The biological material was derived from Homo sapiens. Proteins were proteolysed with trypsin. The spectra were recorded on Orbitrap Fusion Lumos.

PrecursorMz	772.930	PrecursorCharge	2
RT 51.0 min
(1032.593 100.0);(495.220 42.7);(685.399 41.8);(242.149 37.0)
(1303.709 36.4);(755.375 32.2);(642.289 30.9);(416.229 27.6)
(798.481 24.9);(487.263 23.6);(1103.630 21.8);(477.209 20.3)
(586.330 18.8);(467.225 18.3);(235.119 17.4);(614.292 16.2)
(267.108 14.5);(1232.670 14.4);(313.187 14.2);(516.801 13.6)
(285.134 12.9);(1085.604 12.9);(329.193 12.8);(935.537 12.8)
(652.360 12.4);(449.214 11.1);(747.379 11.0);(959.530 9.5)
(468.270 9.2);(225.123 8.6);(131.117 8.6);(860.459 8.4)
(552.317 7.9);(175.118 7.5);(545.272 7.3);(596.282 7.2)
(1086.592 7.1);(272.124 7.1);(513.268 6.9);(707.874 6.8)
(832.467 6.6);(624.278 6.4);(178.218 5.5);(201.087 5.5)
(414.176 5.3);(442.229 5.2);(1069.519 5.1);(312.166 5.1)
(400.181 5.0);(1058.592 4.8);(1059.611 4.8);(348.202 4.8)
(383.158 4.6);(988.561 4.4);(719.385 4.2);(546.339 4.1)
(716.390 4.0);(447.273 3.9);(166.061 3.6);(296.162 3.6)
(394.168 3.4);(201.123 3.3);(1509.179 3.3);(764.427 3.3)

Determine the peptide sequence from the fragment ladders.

The precursor sits at m/z 772.930 with charge 2+, so the neutral mass is 1543.845 Da.

Reading from the C-terminal end, the y series starts at water plus a proton (19.018):
y1 175.118: +156.100 = R
y3 329.193: +154.075 = tentatively G + P, order unknown
y5 487.263: +158.070 = tentatively A + S, or G + T, order unknown
y6 586.330: +99.067 = V
y7 685.399: +99.069 = V
y8 798.481: +113.082 = L/I
y9 935.537: +137.056 = H
y10 1032.593: +97.056 = P
y11 1103.630: +71.037 = A
y12 1232.670: +129.040 = E
y13 1303.709: +71.039 = A
Delta (MH+ - last y): 241.14 = tentatively L/I + Q, order unknown

With a proton (1.007) as the starting point, the b ladder from the N-terminus reads:
b2 242.149: +241.142 = tentatively L/I + Q, order unknown
b3 313.187: +71.038 = A
b4 442.229: +129.042 = E
b5 513.268: +71.039 = A
b7 747.379: +234.111 = tentatively A + Y, or F + S, or H + P, order unknown
b8 860.459: +113.080 = L/I
b9 959.530: +99.071 = V
b10 1058.592: +99.062 = V

Partial sequence: {241.142}AEAPHLVV{158.070}{154.075}R. Each L may be isoleucine.

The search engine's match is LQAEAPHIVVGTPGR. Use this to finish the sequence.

LQ accounts for the 241.142 gap (calc. 241.143).
GT accounts for the 158.070 gap (calc. 158.069).
PG accounts for the 154.075 gap (calc. 154.074).
Peptide mass: 1543.847 Da (calculated).

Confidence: confident, 99%
Matched peaks: {"175.118": "y1", "201.087": "internal AE", "225.123": "b2-NH3", "235.119": "internal PH", "242.149": "b2", "272.124": "internal AEA", "296.162": "b3-NH3", "312.166": "y3-NH3", "313.187": "b3", "329.193": "y3", "348.202": "internal PHI", "400.181": "internal QAEA", "442.229": "b4", "447.273": "internal PHIV", "468.270": "y9(2+)", "487.263": "y5", "513.268": "b5", "516.801": "y10(2+)", "546.339": "internal PHIVV", "552.317": "y11(2+)", "586.330": "y6", "652.360": "y13(2+)", "685.399": "y7", "707.874": "y14-NH3(2+)", "716.390": "y14(2+)", "719.385": "a7", "747.379": "b7", "764.427": "parent-NH3(2+)", "798.481": "y8", "832.467": "a8", "860.459": "b8", "935.537": "y9", "959.530": "b9", "1032.593": "y10", "1058.592": "b10", "1086.592": "y11-NH3", "1103.630": "y11", "1232.670": "y12", "1303.709": "y13"}